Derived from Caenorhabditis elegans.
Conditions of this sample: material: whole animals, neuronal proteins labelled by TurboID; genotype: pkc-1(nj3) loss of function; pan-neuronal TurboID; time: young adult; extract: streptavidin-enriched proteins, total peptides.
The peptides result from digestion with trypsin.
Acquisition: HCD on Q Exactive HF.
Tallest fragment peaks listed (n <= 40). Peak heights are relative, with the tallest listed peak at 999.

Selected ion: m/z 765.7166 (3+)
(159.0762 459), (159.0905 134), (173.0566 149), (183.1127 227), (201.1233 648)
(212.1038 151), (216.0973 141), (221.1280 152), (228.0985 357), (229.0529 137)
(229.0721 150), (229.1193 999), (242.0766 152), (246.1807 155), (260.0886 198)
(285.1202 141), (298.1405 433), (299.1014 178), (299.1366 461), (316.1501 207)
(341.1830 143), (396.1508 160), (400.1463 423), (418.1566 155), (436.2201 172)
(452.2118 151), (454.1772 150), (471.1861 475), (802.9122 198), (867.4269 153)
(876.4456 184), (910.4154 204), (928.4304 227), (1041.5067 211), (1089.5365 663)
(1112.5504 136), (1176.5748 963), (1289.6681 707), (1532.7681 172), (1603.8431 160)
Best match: LDSASAFAGSVISPHYDSLMVK, 0.90
Modified residues: none
Calculated mass: 2294.1253 Da
Precursor mass error: +1.2 ppm
Intensity explained: 51%
Bonds covered: 8 of 21
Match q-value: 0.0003
Protein match: Pyruvate carboxylase 1 (pyc-1, O17732)
Stretches of unproven order: L1-D2, A4-F7, G9-V11, P14-M20, V21-K22
Ions assigned:
- 159.0762: int. SA
- 201.1233: a2
- 216.0973: int. AGS
- 229.1193: b2
- 246.1807: y2
- 298.1405: b3-18
- 316.1501: b3
- 867.4269: y16-17^2+
- 1089.5365: y9
- 1176.5748: y10
- 1289.6681: y11
- 1532.7681: y14
- 1603.8431: y15